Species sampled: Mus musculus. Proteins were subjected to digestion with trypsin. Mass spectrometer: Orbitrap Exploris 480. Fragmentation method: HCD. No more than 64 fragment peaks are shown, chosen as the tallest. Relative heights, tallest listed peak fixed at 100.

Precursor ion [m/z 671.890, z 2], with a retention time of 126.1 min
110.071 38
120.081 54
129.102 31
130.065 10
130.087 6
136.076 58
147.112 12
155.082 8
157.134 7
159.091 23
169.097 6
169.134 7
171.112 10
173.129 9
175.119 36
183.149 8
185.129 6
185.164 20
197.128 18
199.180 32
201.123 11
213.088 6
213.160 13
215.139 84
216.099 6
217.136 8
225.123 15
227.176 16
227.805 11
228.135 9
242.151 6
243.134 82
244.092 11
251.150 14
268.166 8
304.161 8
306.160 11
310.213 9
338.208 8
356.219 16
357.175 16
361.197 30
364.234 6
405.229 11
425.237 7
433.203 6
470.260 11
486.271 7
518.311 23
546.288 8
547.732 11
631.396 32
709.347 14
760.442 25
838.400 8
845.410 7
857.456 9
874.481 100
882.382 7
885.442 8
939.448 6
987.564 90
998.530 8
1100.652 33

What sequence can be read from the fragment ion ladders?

The precursor at m/z 671.890 with charge 2+ has a neutral mass of 1341.765 Da.

y ladder, starting at 19.018 for water plus a proton, read from the C-terminus:
y1 175.119: +156.101 = R
y2 306.160: +131.041 = M
y3 405.229: +99.069 = V
y4 518.311: +113.082 = L/I
y5 631.396: +113.085 = L/I
y6 760.442: +129.046 = E
y7 874.481: +114.039 = N
y8 987.564: +113.083 = L/I
y9 1100.652: +113.088 = L/I
The gap from the last y ion to the whole peptide (MH+) is 242.12, which corresponds to a gap that may be E + L/I, or K + N, or N + Q (this step gives no order)

b ladder, read from the N-terminal end, beginning with a proton (1.007):
b2 243.134: +242.127 = a gap that may be E + L/I, or K + N (this step gives no order)
b3 356.219: +113.085 = L/I

Putting the steps together: [242.127]LLNELLVMR. This is not a full sequence. L stands for leucine or isoleucine, which have the same mass.

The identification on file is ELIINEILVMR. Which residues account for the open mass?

242.127 = EL (calculated 242.127)
The peptide's calculated mass is 1341.769 Da.

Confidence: 0.99
Fragment annotation:
mz,ion
874.48,y7
987.56,y8
215.14,a2
243.13,b2
175.12,y1
1100.65,y9
199.18,LI-CO internal
631.40,y5
760.44,y6
518.31,y4
185.16,LV-CO internal
356.22,b3
227.18,LI internal
357.18,INE internal
225.12,b2-H2O
213.16,LV internal
306.16,y2
470.26,IINE internal
405.23,y3
244.09,NE internal
228.14,IN internal
857.46,y7-NH3
338.21,b3-H2O
216.10,NE-CO internal